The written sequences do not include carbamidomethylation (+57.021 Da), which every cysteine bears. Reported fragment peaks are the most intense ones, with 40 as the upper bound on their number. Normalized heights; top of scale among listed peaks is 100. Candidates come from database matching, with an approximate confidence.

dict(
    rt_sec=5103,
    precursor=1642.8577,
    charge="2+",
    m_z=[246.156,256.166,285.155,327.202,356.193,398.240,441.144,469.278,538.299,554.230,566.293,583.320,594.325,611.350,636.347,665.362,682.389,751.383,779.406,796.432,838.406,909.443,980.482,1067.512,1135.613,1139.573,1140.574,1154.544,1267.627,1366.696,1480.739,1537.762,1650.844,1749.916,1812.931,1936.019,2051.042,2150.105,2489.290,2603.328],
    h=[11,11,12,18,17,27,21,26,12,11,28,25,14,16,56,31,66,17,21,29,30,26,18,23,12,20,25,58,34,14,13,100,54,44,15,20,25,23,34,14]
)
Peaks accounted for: 246.156 = y2+, 256.166 = b3+, 285.155 = int(ANV), 327.202 = b4+, 356.193 = int(AANV), 398.240 = b5+, 469.278 = b6+, 566.293 = b7-NH3+, 583.320 = b7+, 636.347 = y6+, 665.362 = b8-NH3+, 682.389 = b8+, 779.406 = b9-NH3+, 796.432 = b9+, 838.406 = y8+, 909.443 = y9+, 980.482 = y10+, 1067.512 = y11+, 1135.613 = b12+, 1154.544 = y12+, 1267.627 = y13+, 1366.696 = y14+, 1480.739 = y15+, 1537.762 = y16+, 1650.844 = y17+, 1749.916 = y18+, 1936.019 = y20+, 2051.042 = y21+, 2150.105 = y22+, 2489.290 = y25+, 2603.328 = y26+
Peptide matches: {"AALAAANVNPEIVDSVVIGNVISSAASDGGYLAR": 0.99}
Mods: none
Calculated monoisotopic mass: 3283.7048 Da
Precursor mass error: -1.2 ppm
Explained intensity: 86%
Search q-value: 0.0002
Taxon: Psylliodes chrysocephalus
Observed mass: 3283.701 Da

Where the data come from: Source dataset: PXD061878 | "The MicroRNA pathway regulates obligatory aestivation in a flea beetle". Sampled organism(s): Psylliodes chrysocephalus. Sample details: material: whole body, adult females (pool of 4). Protease used: trypsin. MS/MS on Q Exactive, fragmentation by HCD.